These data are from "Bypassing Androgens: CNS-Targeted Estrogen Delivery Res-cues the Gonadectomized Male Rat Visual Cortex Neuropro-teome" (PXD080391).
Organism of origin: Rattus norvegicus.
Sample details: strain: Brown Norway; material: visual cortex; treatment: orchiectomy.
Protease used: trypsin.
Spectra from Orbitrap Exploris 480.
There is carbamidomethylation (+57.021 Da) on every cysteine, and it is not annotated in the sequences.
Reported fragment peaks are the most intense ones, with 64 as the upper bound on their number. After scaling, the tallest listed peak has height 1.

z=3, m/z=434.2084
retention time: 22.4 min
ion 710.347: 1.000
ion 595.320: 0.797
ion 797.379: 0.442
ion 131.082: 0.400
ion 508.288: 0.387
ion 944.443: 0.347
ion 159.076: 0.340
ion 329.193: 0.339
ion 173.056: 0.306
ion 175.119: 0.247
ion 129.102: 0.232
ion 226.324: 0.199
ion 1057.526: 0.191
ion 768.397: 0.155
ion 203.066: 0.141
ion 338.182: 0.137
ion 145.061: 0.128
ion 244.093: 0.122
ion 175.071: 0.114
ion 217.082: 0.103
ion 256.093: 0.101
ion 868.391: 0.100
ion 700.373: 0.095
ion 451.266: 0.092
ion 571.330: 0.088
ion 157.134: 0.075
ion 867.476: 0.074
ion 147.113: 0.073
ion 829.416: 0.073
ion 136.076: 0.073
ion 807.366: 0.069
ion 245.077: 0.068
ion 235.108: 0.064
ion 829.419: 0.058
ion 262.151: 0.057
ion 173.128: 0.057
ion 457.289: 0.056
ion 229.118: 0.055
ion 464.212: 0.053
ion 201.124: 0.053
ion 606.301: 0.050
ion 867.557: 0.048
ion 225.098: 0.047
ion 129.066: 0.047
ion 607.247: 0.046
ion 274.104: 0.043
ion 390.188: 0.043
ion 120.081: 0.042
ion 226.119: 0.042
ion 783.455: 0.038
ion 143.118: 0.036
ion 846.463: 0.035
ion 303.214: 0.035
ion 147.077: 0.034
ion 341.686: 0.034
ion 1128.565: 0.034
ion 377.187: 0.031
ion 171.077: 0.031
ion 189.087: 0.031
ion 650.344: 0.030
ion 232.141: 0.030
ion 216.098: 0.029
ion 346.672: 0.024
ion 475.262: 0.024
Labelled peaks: 175.119 (y1 +R), 232.141 (y2 +G), 329.193 (y3 +P), 457.289 (y4 +K), 571.330 (y5 +N), 700.373 (y6 +E), 829.416 (y7 +E), 944.443 (y8 +D), 1057.526 (y9 +L), 1128.565 (y10 +A), 173.056 (b2 +DG), 244.093 (b3 +A), 341.686 (y6-H2O^2), 464.212 (y8-NH3^2), 145.061 (a2), 216.098 (a3)
Proposed sequence: DGALDEENKPGR
Estimated probability: 99%
Mods: none; Calculated monoisotopic mass: 1299.6055 Da; Precursor error: -1.6 ppm; Matched intensity: 26%; Stretches of unproven order: D1-G2
Likely interfering peptide: ASDSGLYR, charge 2, m/z 434.71; its peaks: 159.076 (b2), 274.104 (b3), 338.182 (y2), 451.266 (y3), 508.288 (y4), 595.320 (y5), 710.347 (y6), 797.379 (y7)